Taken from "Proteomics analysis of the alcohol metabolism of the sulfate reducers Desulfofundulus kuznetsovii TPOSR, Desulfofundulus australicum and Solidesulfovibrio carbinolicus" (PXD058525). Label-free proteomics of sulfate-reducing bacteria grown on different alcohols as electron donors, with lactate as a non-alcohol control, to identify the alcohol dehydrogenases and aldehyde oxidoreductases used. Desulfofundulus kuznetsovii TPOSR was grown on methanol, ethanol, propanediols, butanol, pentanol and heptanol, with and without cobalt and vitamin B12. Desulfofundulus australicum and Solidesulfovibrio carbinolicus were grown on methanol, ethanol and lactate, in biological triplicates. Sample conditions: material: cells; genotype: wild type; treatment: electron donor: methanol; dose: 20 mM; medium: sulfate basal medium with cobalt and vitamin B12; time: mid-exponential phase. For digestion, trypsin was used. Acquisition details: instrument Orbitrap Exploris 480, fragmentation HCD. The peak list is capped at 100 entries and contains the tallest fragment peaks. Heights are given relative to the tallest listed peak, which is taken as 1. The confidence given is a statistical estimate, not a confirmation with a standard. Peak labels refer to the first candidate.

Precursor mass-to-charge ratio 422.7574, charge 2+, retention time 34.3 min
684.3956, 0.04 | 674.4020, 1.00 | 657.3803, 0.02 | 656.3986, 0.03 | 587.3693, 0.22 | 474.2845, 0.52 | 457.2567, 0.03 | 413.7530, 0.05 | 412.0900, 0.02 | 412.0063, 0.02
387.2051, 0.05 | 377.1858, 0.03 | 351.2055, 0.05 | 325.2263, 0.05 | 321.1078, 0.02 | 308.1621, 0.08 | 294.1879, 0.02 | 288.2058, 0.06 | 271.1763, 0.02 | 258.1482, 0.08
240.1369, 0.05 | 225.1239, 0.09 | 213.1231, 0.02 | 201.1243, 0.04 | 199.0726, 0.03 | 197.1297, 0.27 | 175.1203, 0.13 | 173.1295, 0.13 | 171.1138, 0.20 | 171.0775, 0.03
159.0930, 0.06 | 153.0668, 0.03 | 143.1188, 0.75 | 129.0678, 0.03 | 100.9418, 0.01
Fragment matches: 175.1203 = y1; 288.2058 = y2; 474.2845 = y3; 587.3693 = y4; 294.1879 = y4++; 674.4020 = y5; 171.1138 = b2; 258.1482 = b3; 271.1763 = y2-NH3; 457.2567 = y3-NH3; 656.3986 = y5-H2O; 657.3803 = y5-NH3; 240.1369 = b3-H2O; 143.1188 = a2; 413.7530 = p-H2O++; 173.1295 = int LS-CO; 201.1243 = int LS; 387.2051 = int SLW; 159.0930 = immonium W
Rank 1: GLSLWLR, 99%
Modifications: none | Calculated monoisotopic mass: 843.4967 Da | Bond coverage: 5 of 6 | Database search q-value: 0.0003 | Source protein: Peptidase M16 (C3Y92_01585, A0A4P6HFW0) | Order not shown by the fragments: G1-L2